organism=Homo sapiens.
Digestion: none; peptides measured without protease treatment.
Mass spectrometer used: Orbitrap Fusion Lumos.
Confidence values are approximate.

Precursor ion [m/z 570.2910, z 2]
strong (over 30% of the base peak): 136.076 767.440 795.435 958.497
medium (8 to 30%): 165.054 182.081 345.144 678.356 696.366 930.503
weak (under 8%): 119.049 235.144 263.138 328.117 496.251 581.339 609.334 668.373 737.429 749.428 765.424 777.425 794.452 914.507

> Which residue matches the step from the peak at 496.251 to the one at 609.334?
The residue matching the gap of 113.083 is leucine or isoleucine (L/I), residue mass 113.084.

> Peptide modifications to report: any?
The answer is yes: cyclisation to pyroglutamate on the N-terminus.

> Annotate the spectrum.
136.076: Imm-Y | 182.081: y_1 | 235.144: int(VY-CO) | 263.138: int(VY) | 345.144: y_2 | 496.251: b_4 | 581.339: a_5 | 609.334: b_5 | 668.373: a_6 | 678.356: b_6-H2O | 696.366: b_6 | 767.440: a_7 | 777.425: b_7-H2O | 795.435: b_7 | 930.503: a_8 | 958.497: b_8

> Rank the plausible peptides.
[Gln->pyro-Glu]-QLDRISVYY (very strong, 99%)

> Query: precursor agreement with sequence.
The mass error is +1.4 ppm, as the calculated m/z is 570.2902.

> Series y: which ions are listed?
y1 and y2.

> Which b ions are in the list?
b4, b5, b6, b7 and b8.